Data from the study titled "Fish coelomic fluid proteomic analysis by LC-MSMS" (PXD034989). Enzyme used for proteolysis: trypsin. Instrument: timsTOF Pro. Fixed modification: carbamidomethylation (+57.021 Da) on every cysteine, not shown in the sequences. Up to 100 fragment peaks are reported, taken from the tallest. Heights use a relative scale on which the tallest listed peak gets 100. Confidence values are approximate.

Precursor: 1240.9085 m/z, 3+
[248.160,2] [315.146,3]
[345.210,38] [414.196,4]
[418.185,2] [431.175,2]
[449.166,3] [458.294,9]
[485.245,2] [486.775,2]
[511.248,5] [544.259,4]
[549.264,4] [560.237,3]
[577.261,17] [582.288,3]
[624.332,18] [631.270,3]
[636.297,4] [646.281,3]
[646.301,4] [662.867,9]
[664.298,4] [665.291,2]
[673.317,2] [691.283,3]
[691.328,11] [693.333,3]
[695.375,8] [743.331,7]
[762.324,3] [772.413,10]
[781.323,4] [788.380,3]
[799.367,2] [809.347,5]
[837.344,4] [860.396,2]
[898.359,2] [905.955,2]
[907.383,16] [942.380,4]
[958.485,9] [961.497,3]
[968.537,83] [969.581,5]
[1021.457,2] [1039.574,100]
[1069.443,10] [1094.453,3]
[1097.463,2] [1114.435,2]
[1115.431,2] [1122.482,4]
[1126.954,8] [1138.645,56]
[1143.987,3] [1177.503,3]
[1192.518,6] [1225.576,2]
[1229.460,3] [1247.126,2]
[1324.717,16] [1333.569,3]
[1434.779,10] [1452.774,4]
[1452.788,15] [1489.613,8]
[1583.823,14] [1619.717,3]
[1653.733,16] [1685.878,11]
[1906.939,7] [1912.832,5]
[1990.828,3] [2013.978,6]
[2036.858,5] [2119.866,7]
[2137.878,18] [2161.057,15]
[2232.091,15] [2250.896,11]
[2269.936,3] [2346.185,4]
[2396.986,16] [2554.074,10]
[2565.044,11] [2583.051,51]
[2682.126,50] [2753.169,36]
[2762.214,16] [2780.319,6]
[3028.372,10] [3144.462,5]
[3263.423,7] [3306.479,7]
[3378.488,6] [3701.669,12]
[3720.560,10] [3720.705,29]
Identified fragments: 248.16 -> y2; 345.21 -> y3; 458.29 -> y4; 772.41 -> y7; 968.54 -> y9; 1039.57 -> y10; 1138.65 -> y11; 1324.72 -> y12; 662.87 -> y12++; 1452.79 -> y13; 1583.82 -> y14; 2013.98 -> y18; 2161.06 -> y19; 2232.09 -> y20; 3144.46 -> y28; 414.20 -> b4; 577.26 -> b5; 664.30 -> b6; 942.38 -> b8; 1114.44 -> b10; 1229.46 -> b11; 1489.61 -> b13; 2036.86 -> b18; 2137.88 -> b19; 2396.99 -> b21; 2583.05 -> b22; 2682.13 -> b23; 2753.17 -> b24; 3263.42 -> b29; 1434.78 -> y13-H2O; 560.24 -> b5-NH3; 646.28 -> b6-H2O; 809.35 -> b7-H2O; 2119.87 -> b19-H2O; 2250.90 -> b20-H2O; 2565.04 -> b22-H2O; 549.26 -> a5; 636.30 -> a6; 3720.71 -> precursor; 315.15 -> internal QW; 431.18 -> internal DDVT; 449.17 -> internal AFDD; 511.25 -> internal PVDQA; 624.33 -> internal PVDQAL; 1115.43 -> b10 iso1
Proposed peptide: GIDQYSYDGDDFLAFDDVTMQWVAPVDQALPTK
Match probability: 99%
Calculated mass: 3719.6978 Da; Mass error: +1.6 ppm; Bond coverage: 20 of 32; Order not shown by the fragments: G1-Q4, Y7-D8, G9-D10, F12-L13, D16-V18, P25-V26, D27-A29, T32-K33